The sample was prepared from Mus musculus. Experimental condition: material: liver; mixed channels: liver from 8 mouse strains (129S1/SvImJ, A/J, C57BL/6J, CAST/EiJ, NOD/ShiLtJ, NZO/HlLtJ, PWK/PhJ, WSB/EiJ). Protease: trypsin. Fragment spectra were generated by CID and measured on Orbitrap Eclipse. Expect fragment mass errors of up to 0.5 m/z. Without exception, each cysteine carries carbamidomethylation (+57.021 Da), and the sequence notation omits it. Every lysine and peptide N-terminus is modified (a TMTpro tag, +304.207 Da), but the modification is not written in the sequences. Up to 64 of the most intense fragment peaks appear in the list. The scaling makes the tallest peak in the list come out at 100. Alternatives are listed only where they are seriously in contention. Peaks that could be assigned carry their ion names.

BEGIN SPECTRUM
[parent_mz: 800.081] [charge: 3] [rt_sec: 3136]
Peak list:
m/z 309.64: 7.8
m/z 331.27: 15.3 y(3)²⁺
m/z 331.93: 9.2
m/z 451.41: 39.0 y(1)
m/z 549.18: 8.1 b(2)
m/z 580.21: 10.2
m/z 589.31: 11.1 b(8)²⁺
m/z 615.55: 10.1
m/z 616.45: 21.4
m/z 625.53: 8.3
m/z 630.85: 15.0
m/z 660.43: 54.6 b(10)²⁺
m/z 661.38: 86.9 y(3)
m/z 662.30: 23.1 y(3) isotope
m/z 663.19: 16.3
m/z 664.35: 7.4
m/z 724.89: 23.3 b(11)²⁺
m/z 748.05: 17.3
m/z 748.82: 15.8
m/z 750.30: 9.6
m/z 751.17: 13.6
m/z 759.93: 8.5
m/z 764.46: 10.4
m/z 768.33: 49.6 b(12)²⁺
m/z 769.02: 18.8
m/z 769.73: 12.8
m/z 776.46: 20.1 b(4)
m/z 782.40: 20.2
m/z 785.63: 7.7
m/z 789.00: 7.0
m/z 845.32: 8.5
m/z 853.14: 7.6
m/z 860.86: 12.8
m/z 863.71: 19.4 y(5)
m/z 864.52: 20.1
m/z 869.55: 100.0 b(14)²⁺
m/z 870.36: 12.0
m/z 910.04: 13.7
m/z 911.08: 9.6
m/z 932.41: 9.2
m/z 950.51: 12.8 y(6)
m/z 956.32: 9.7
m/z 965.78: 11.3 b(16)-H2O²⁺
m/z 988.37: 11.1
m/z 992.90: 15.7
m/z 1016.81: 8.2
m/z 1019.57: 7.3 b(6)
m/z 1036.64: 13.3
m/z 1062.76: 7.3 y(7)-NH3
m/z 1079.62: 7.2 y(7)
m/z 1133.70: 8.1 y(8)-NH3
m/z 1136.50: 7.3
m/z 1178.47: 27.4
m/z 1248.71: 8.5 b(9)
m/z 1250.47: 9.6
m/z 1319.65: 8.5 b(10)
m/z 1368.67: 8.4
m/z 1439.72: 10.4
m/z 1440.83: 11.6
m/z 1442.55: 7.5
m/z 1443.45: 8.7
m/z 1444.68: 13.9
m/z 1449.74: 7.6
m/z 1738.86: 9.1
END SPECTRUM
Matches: {"DEVQNEGTAAESDSPLK": "99%"}
Mods: only the fixed ones
Chemical formula: C88[13C]14H166N22[15N]4O39
Theoretical neutral mass: 2397.2157 Da
Share of listed intensity explained: 50%
Bonds covered: 10 of 16
Protein: Cell cycle and apoptosis regulator protein 2 (Ccar2, Q8VDP4)
Location: 599-615